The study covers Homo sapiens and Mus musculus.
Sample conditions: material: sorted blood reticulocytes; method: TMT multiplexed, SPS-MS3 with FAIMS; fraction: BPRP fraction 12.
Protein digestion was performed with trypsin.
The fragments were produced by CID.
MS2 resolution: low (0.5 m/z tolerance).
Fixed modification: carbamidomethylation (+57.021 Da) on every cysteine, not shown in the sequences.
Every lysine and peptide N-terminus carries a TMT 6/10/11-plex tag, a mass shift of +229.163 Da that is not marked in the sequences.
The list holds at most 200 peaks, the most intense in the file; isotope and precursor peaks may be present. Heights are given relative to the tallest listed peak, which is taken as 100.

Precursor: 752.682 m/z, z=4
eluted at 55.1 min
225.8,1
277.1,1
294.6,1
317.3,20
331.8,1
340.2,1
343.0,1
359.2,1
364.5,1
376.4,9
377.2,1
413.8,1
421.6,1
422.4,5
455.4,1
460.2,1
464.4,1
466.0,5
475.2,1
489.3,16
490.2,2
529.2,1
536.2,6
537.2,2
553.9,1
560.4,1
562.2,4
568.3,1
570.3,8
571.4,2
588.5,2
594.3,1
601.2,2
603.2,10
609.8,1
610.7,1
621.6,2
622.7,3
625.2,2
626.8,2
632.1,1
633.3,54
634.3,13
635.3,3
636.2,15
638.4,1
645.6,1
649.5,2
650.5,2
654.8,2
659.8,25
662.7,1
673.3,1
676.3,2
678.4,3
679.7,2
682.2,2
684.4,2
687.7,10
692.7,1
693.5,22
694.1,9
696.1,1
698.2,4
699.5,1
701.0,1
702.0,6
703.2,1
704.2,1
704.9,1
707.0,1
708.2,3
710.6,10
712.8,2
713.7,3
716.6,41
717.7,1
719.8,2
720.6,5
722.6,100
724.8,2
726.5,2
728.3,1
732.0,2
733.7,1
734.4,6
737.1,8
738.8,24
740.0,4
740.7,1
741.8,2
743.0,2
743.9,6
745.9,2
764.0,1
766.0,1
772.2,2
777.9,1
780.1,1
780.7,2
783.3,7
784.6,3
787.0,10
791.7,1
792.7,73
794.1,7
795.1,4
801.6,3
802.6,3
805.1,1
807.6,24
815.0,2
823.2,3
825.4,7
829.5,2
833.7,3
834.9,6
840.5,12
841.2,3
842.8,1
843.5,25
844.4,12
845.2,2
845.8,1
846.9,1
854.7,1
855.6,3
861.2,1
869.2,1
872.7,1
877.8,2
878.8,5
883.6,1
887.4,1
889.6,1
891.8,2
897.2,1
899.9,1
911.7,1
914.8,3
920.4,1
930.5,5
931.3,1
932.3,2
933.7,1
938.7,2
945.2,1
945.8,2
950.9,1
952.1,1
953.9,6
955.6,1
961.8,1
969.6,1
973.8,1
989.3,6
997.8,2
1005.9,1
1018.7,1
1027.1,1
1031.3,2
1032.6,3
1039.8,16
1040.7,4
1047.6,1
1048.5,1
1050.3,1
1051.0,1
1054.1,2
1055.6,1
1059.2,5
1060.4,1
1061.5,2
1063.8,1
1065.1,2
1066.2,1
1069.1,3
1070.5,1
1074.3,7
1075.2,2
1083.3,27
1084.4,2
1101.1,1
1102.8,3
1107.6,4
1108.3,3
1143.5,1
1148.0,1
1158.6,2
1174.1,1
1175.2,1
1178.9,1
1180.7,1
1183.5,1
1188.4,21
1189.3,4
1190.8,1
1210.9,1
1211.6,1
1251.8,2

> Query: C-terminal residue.
Lysine, symbol K.

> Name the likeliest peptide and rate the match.
MERPGPGIKPGEVVATSPLPCK
Assignment confidence: secure

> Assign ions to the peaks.
317.3 is y3++; 376.4 is y1; 377.2 is y1 iso1; 536.2 is y2; 537.2 is y2 iso1; 603.2 is b13+++; 633.3 is y3; 634.3 is y3 iso1; 636.2 is b14+++; 659.8 is b15+++; 693.5 is b16+++; 716.6 is b17-H2O+++; 722.6 is b17+++; 743.9 is y12++; 792.7 is y13++ or b19+++; 840.5 is y20+++; 843.5 is y5; 844.4 is y5 iso1; 930.5 is y6; 931.3 is y6 iso1; 1039.8 is b16++; 1083.3 is b17++; 1188.4 is b19++